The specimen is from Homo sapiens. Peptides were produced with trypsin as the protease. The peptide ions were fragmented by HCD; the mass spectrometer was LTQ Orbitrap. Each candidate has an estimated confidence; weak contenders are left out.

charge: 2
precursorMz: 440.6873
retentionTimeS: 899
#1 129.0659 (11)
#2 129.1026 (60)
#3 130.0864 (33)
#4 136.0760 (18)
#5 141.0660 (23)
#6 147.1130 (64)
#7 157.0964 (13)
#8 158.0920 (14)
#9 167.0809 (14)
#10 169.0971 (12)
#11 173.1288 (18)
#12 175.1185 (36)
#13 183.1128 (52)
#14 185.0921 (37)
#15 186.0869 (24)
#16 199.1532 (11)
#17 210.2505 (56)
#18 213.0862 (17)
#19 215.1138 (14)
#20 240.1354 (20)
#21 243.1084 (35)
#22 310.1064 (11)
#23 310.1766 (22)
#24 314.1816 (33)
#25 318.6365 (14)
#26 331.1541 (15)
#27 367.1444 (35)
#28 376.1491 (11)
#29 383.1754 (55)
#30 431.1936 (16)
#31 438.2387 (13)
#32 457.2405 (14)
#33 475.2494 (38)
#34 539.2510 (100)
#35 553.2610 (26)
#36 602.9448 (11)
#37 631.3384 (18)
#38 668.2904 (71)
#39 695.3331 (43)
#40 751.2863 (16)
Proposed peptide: DPDDQYK 99%
Molecular formula: C37H53N9O16; Monoisotopic mass: 879.3610 Da; From protein: U6 snRNA-associated Sm-like protein LSm7 (LSM7, Q9UK45); Protein positions: 57-63; Species: Homo sapiens; Order not fixed by the main ion series: none
Interpreted peaks:
- y1-H2O+, 129.1026
- y1-NH3+, 130.0864
- Y immonium, 136.0760
- y1+, 147.1130
- a2+, 185.0921
- b2+, 213.0862
- b3-H2O+, 310.1064
- y2+, 310.1766
- y6++, 383.1754
- y3+, 438.2387
- y4+, 553.2610
- y5+, 668.2904